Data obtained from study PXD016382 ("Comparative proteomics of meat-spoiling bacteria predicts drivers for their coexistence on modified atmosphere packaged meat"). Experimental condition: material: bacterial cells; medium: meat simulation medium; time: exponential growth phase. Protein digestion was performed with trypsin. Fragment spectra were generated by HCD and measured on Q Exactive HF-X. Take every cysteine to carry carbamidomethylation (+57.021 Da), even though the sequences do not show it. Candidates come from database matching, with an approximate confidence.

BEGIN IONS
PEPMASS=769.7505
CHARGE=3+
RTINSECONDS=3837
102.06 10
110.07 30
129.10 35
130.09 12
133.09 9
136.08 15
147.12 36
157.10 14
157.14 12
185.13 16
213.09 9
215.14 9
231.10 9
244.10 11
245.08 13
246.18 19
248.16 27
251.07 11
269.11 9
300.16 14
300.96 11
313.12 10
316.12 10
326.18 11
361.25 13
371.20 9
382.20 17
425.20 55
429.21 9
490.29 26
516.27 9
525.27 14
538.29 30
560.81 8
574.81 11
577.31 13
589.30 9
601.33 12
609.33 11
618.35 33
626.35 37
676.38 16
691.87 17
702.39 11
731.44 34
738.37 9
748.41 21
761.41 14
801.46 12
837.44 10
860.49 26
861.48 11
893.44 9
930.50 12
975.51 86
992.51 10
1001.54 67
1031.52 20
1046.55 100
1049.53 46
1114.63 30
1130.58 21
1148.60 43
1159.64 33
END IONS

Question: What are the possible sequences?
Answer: {"ETLEKYEVGVLADEIQELTK": "99%"}

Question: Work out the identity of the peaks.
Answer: 102.06 a1 | 129.10 y1-H2O | 130.09 y1-NH3 | 136.08 immonium Y | 147.12 y1 | 157.10 internal VG | 157.14 internal LA-CO | 185.13 internal LA | 213.09 b2-H2O | 215.14 internal TL | 231.10 b2 | 245.08 internal DE | 248.16 y2 | 300.16 internal LAD | 316.12 internal ADE | 326.18 b3-H2O | 361.25 y3 | 371.20 internal EIQ | 429.21 internal LADE | 490.29 y4 | 516.27 b9-H2O^2 | 525.27 b9^2 | 574.81 b10^2 | 601.33 b5 | 618.35 y5 | 731.44 y6 | 860.49 y7 | 893.44 b7 | 975.51 y8 | 992.51 b8 | 1031.52 b9-H2O | 1046.55 y9 | 1049.53 b9 | 1130.58 b10-H2O | 1148.60 b10 | 1159.64 y10

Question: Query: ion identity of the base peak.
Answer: Ion y9 is the peak at m/z 1046.55: the last 9 residues (ADEIQELTK), charge 1+.

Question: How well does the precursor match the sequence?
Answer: Compared with the calculated m/z (769.7371), the error amounts to +17.5 ppm.

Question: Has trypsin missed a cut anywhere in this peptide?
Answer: Yes; the enzyme missed 1, after K5.